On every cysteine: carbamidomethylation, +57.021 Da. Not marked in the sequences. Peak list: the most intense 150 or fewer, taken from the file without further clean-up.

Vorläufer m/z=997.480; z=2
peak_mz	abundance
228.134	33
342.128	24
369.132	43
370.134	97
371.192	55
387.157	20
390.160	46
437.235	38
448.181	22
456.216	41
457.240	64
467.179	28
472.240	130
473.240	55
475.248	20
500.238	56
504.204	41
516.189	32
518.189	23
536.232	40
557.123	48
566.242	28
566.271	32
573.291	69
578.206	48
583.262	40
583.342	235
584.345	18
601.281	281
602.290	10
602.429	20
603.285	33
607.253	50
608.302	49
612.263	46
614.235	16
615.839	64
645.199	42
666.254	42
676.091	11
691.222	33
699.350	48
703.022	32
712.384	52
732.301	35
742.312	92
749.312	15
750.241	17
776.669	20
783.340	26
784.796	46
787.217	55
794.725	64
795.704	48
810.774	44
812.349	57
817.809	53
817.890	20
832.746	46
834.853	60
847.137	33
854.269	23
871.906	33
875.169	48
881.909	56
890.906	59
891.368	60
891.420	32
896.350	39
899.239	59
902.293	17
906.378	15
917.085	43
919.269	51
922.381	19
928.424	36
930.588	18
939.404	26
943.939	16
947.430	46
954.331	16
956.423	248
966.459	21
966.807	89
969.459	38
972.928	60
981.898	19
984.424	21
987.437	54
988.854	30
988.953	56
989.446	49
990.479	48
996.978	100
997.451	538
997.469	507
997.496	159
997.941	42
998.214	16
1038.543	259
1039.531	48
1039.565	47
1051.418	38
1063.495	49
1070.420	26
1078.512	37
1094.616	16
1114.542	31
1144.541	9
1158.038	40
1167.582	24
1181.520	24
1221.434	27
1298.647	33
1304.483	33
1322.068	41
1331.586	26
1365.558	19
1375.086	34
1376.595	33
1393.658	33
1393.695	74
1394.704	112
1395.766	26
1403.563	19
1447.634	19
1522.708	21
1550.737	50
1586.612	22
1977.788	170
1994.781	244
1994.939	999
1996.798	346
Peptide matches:
1. TLQEEPEEPQTEPELPK [very likely, 90%]
Modifications: none; Chemical formula: C86H136N20O34; Calculated mass: 1992.9528 Da; Share of listed intensity explained: 21%; Cleavages seen: 7 of 16; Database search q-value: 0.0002; Protein: Thioredoxin domain-containing protein 5 (txndc5, A0A6P6J8A3); Precursor neutral mass: 1992.945 Da; Order not fixed by the main ion series: T1-E4, P6-E7, P9-Q10, P13-K17
Peak annotations: 371.192: internal LQE, 437.235: internal PELP, 472.240: b4, 473.240: b4+i, 583.262: b5-H2O, 583.342: y5, 584.345: y5+i, 601.281: b5, 712.384: y6, 881.909: y15-NH3^2, 928.424: a8, 939.404: b8-NH3, 956.423: b8, 988.953: prec-NH3^2, 989.446: prec-NH3^2+i, 1038.543: y9, 1167.582: y10, 1181.520: b10, 1393.695: y12, 1394.704: y12+i, 1522.708: y13

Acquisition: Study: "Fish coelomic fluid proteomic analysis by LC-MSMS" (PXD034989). The peptides result from digestion with trypsin. Data were collected on timsTOF Pro.